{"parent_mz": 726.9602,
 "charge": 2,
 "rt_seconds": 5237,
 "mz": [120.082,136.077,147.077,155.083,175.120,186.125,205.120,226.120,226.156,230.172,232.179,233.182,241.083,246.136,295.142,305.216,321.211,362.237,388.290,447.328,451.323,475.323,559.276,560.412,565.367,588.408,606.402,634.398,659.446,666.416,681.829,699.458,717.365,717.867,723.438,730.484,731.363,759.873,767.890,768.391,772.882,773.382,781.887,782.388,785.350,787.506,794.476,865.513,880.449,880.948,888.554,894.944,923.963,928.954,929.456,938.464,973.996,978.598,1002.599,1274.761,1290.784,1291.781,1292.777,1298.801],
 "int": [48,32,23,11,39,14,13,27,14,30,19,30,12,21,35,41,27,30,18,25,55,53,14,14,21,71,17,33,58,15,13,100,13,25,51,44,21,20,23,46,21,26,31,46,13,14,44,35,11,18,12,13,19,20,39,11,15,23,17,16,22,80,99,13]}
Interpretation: (+304.21)-GLLAAGTNK(+304.21)
How sure: 0.99
Modified residues: a TMTpro tag on the N-terminus and a TMTpro tag on K9 | Formula: C52[13C]14H115N13[15N]4O18 | Monoisotopic mass: 1451.8957 Da | Matched intensity: 33% | Bond coverage: 8 of 8 | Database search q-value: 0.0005 | Organism: Mus musculus | Observed mass: 1451.906 Da | Order taken from the database: none
Assignments:
  305.216 tag ion
  362.237 b1
  447.328 a2
  451.323 y1
  475.323 b2
  560.412 a3
  565.367 y2
  588.408 b3
  659.446 b4
  666.416 y3
  723.438 y4
  730.484 b5
  787.506 b6
  794.476 y5
  865.513 y6
  888.554 b7
  978.598 y7
  1002.599 b8

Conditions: organism=Mus musculus. The study examines how protein solubility changes in the mouse hippocampus during aging, profiling soluble and insoluble protein fractions. Samples from different ages and fractions were labelled with 18-plex TMT, pooled, and fractionated by basic pH reverse phase chromatography, so each run holds all conditions. Sample details: run type: fraction series; material: hippocampus; fraction: 20. Digested with trypsin. The peptide ions were fragmented by HCD; the mass spectrometer was Orbitrap Exploris 480.